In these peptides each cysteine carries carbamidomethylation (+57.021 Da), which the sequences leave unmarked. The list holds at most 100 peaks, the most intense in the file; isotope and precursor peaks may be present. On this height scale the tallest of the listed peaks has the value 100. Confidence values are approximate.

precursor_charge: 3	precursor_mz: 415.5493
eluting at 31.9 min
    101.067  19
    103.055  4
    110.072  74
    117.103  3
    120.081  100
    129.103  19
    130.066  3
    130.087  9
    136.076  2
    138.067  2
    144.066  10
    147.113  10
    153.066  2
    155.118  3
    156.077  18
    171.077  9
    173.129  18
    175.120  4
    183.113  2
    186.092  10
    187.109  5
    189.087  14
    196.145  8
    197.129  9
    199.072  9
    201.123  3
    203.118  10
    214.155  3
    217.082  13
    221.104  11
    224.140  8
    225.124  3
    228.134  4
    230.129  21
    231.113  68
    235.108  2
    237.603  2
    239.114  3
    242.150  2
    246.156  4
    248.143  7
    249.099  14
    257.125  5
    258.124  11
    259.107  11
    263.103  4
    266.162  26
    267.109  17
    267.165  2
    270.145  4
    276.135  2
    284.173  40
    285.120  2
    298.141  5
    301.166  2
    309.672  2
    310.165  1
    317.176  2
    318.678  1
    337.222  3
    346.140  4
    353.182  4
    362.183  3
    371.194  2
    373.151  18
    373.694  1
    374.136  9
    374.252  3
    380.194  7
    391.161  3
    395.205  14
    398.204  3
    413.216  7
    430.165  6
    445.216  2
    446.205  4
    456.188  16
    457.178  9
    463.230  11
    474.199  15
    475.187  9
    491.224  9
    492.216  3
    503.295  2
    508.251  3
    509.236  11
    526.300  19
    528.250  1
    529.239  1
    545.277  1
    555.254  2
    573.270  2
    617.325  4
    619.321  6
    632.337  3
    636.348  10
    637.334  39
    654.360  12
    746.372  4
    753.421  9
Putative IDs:
- QFDTVQLEHK (0.99)
Molecular formula: C55H85N15O18 | Calculated mass: 1243.6197 Da | Matched intensity: 62% | Bonds covered: 8 of 9 | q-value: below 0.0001 | Protein match: 5'-nucleotidase, C-terminal domain protein (Modular protein) (FUT82_02800, A0A0B7GW18) | Location: 42-51 | Measured neutral mass: 1243.626 Da
Assignments:
120.081: immonium F
110.072: immonium H
284.173: y2
637.334: y5-17
266.162: y2-18
526.300: y4
129.103: y1-18
373.151: b3-18
173.129: int. TV-28
267.109: int. EH
474.199: b4-18
395.205: y3-18
249.099: int. EH-18
189.087: int. DT-28
217.082: int. DT
654.360: y5
258.124: b2-18
259.107: b2-17
147.113: y1
636.348: y5-18
753.421: y6
199.072: int. DT-18
475.187: b4-17
374.136: b3-17
130.087: y1-17
413.216: y3
248.143: a2
380.194: int. LEH
228.134: int. VQ
263.103: int. FD
353.182: int. QLE-18
214.155: int. QL-28
391.161: b3
508.251: int. QLEH
201.123: int. TV
239.114: int. EH-28
492.216: b4
362.183: int. LEH-18
371.194: int. QLE
276.135: b2
267.165: y2-18 iso1
573.270: b5-18
183.113: int. TV-18
235.108: int. FD-28
242.150: int. QL
318.678: y5-18^2

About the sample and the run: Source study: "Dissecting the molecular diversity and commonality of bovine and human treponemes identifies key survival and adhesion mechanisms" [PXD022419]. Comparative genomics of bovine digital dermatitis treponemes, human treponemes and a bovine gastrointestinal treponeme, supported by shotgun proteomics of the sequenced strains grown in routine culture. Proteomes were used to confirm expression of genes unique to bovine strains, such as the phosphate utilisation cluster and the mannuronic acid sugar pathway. Sample conditions: material: cell pellet. Protease for the digest: trypsin. Instrument = Q Exactive.